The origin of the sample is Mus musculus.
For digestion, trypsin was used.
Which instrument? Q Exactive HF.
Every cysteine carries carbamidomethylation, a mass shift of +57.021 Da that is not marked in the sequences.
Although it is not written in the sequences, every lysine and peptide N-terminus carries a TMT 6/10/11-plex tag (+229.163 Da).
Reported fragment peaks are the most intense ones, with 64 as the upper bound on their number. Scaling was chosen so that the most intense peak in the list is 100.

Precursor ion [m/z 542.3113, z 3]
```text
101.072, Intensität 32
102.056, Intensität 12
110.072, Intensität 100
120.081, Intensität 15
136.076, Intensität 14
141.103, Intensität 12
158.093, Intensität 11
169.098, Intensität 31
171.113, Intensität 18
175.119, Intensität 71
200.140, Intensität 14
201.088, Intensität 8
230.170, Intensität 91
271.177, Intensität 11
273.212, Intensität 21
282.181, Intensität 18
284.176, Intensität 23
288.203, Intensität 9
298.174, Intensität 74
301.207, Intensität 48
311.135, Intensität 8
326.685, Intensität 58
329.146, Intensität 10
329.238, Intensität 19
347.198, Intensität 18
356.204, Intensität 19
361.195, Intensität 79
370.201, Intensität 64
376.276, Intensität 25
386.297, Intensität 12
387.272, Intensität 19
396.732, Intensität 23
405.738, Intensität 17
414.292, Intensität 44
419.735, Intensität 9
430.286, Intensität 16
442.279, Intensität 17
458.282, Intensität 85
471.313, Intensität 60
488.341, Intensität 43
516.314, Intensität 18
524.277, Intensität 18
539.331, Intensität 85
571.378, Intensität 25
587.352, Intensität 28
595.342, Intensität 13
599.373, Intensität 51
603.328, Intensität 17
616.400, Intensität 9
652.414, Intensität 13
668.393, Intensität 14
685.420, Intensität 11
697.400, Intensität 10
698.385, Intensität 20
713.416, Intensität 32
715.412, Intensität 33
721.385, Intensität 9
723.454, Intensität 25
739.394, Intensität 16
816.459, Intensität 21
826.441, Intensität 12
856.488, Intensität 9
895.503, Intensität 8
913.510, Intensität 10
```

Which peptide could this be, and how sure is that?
{"VEHGSVALPAIM(+15.99)R": "90%"}

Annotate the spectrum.
immonium E = 102.056 | immonium H = 110.072 | y1-NH3 = 158.093 | y1 = 175.119 | tag ion = 230.170 | internal ALP = 282.181 | b3++ = 298.174 | b4++ = 326.685 | b1 = 329.238 | b5-H2O++ = 361.195 | b5++ = 370.201 | b6++ = 419.735 | a2 = 430.286 | y4-CH4SO = 442.279 | b2 = 458.282 | y5-CH4SO = 539.331 | b3 = 595.342 | y5 = 603.328 | y6-CH4SO = 652.414 | b5-H2O = 721.385 | y7-CH4SO = 723.454 | b5 = 739.394
Likely co-fragmented peptide: ALGQNPTQAEVLR (3+, m/z 542.65): y2 = 288.203 | y3 = 387.272 | b2 = 414.292 | b3 = 471.313 | y4 = 516.314 | y5 = 587.352 | b4 = 599.373 | b5 = 713.416 | y6 = 715.412 | y7 = 816.459 | y8 = 913.510